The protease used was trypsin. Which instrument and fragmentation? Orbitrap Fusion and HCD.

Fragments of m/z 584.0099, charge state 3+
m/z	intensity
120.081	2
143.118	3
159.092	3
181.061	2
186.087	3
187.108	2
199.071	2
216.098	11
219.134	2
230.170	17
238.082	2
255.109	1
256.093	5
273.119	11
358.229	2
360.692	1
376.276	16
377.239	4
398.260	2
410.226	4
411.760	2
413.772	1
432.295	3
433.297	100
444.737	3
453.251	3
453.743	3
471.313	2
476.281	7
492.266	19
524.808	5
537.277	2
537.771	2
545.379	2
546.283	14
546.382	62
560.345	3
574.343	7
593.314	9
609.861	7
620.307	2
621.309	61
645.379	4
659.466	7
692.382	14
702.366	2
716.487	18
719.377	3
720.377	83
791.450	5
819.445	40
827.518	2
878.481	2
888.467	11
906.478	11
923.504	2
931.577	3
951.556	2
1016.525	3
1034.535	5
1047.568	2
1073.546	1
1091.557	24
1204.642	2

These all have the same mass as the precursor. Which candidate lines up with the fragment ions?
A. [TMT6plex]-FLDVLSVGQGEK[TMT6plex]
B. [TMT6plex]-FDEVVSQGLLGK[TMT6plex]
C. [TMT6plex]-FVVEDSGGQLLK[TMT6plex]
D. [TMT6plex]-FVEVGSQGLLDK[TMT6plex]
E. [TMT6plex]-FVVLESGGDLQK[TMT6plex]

Option B: [TMT6plex]-FDEVVSQGLLGK[TMT6plex]. Matched b and y fragment ions: 2 for A, 15 for B, 5 for C, 2 for D and 2 for E.

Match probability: 99%
Annotated peaks: 376.276 [y1 +K[TMT6plex]], 433.297 [y2 +G], 546.382 [y3 +L], 659.466 [y4 +L], 716.487 [y5 +G], 931.577 [y7 +SQ], 377.239 [b1 +[TMT6plex]-F], 492.266 [b2 +D], 621.309 [b3 +E], 720.377 [b4 +V], 819.445 [b5 +V], 906.478 [b6 +S], 1034.535 [b7 +Q], 1091.557 [b8 +G], 1204.642 [b9 +L], 827.518 [y6-NH3], 702.366 [b4-H2O], 888.467 [b6-H2O], 1016.525 [b7-H2O], 1073.546 [b8-H2O], 593.314 [a3], 692.382 [a4], 791.450 [a5], 878.481 [a6], 186.087 [QG internal], 187.108 [VS internal], 216.098 [SQ internal], 255.109 [SQG-H2O internal], 273.119 [SQG internal], 120.081 [immonium F], 230.170 [cleaved tag]